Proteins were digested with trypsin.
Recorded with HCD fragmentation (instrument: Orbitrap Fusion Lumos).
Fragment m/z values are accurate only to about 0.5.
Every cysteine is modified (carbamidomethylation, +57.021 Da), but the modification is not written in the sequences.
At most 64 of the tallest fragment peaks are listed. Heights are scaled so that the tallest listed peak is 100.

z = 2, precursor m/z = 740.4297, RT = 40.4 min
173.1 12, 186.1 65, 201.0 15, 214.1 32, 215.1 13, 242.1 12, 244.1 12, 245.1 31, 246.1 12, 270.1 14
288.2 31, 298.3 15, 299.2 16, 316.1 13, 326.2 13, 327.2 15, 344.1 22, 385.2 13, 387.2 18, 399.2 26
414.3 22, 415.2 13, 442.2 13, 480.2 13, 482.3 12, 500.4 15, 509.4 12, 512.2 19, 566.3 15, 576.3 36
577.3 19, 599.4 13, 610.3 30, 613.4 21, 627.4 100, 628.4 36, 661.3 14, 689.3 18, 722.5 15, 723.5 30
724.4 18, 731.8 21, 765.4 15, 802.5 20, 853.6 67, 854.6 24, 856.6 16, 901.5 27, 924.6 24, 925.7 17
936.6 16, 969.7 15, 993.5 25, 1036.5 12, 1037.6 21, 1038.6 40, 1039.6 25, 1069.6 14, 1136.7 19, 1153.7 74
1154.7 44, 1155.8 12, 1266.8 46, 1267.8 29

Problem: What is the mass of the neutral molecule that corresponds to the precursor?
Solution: 1478.845 Da, from (m/z − 1.00728) × 2.

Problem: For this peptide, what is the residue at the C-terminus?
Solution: R = arginine.

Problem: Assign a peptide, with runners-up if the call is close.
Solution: NVIDNAILPLEIR
Conf.: high, 99%
Competing matches: none in contention

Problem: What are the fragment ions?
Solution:
- y5, 627.4
- y10, 1153.7
- y7, 853.6
- a2, 186.1
- y11, 1266.8
- y10 isotope, 1154.7
- y9, 1038.6
- y5 isotope, 628.4
- b2, 214.1
- y2, 288.2
- b6-NH3 or y5-NH3, 610.3
- y6-NH3 or b7-NH3, 723.5
- y11 isotope, 1267.8
- y9 isotope, 1039.6
- y7 isotope, 854.6
- y8, 924.6
- a4, 414.3
- y8 isotope, 925.7
- a3, 299.2
- y6-H2O or b7-H2O, 722.5
- b3, 327.2
- y2-H2O, 270.1
- b4, 442.2

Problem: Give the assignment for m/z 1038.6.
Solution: For m/z 1038.6, the assignment is y9: the last 9 residues (NAILPLEIR), charge 1+.

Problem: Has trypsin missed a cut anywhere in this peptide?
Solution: No missed sites.

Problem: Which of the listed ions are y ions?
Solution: y2, y5, y7, y8, y9, y10 and y11.